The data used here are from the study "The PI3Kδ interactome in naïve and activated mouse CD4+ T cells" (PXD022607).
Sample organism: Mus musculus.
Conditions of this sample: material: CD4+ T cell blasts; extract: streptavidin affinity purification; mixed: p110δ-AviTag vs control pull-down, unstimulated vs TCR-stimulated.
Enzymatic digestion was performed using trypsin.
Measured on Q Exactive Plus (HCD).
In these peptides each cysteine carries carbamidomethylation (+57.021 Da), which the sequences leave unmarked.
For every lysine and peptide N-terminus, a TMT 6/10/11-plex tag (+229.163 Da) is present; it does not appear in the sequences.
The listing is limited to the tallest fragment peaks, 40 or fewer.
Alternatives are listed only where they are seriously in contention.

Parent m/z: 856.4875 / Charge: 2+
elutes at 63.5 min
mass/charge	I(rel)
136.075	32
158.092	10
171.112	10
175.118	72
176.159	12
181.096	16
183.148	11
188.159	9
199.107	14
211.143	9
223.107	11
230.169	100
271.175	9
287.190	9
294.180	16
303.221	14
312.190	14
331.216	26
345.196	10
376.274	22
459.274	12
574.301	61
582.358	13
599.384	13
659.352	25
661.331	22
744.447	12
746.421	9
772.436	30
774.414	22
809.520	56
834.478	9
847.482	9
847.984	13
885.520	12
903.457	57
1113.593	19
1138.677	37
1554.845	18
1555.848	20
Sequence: TQDSLEPLPTILR (prob. 99%)
Calculated mass: 1710.9719 Da | Intensity explained: 74% | Bond coverage: 8 of 12 | From protein: RAS protein activator like-3 (Rasal3, Q8C2K5) | Location: 748-760 | Precursor neutral mass: 1710.960 Da | Order not shown by the fragments: P7-L8, P9-L12
Peak identities: y1-NH3 158.092; int. PT-CO 171.112; y1 175.118; int. PT-H2O 181.096; int. PL-CO 183.148; int. PT 199.107; int. PL 211.143; cleaved tag 230.169; y2-NH3 271.175; int. LPT-H2O 294.180; a1 303.221; int. LPT 312.190; b1 331.216; b2 459.274; b3 574.301; y5-NH3 582.358; y5 599.384; b4 661.331; a5 746.421; b5 774.414; y7 809.520; p-H2O++ 847.482; p-NH3++ 847.984; b6 903.457; b8 1113.593; y10 1138.677